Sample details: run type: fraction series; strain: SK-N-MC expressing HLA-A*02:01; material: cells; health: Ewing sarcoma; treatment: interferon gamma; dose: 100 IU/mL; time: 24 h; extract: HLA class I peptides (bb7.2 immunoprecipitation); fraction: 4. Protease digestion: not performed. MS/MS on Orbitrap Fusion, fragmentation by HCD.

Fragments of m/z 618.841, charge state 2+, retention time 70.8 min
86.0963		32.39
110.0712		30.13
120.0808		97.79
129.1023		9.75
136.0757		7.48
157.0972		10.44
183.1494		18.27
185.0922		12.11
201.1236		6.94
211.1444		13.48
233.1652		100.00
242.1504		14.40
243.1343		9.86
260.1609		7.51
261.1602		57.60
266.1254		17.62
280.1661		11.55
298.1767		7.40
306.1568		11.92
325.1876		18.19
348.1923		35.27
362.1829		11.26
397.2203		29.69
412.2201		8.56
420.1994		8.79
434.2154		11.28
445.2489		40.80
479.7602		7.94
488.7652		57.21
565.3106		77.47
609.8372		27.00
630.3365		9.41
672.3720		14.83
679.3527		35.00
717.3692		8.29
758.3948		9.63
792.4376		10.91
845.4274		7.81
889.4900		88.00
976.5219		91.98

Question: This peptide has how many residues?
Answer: It has 11 residues.

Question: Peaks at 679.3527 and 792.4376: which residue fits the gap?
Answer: Difference 113.0849, in line with leucine or isoleucine (L/I) (residue mass 113.0841).

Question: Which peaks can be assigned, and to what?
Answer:
- y2+ +QL, 260.1609
- y3+ +H, 397.2203
- y5+ +PA, 565.3106
- y6+ +N, 679.3527
- y7+ +L, 792.4376
- y8+ +P, 889.4900
- y9+ +S, 976.5219
- y9++, 488.7652
- b2+ +FL, 261.1602
- b3+ +S, 348.1923
- b4+ +P, 445.2489
- b6+ +LN, 672.3720
- y2-H2O+, 242.1504
- y2-NH3+, 243.1343
- y9-H2O++, 479.7602
- a2+, 233.1652
- precursor-H2O++, 609.8372
- SP-CO internal, 157.0972
- PL-CO internal, 183.1494
- SP internal, 185.0922
- LS internal, 201.1236
- PL internal, 211.1444
- HQ internal, 266.1254
- LSP-H2O internal, 280.1661
- LSP internal, 298.1767
- PAH internal, 306.1568
- PLN internal, 325.1876
- SPLN internal, 412.2201
- NPAH internal, 420.1994
- PAHQ internal, 434.2154
- PLNPAH internal, 630.3365
- Imm-L/I, 86.0963
- Imm-H, 110.0712
- Imm-F, 120.0808

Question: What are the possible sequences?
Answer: FLSPLNPAHQL
Probability: 0.99

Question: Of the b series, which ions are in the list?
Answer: b2, b3, b4 and b6.

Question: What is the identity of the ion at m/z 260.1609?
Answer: The ion at m/z 260.1609 is y2+, corresponding to the last 2 residues (QL), charge 1+.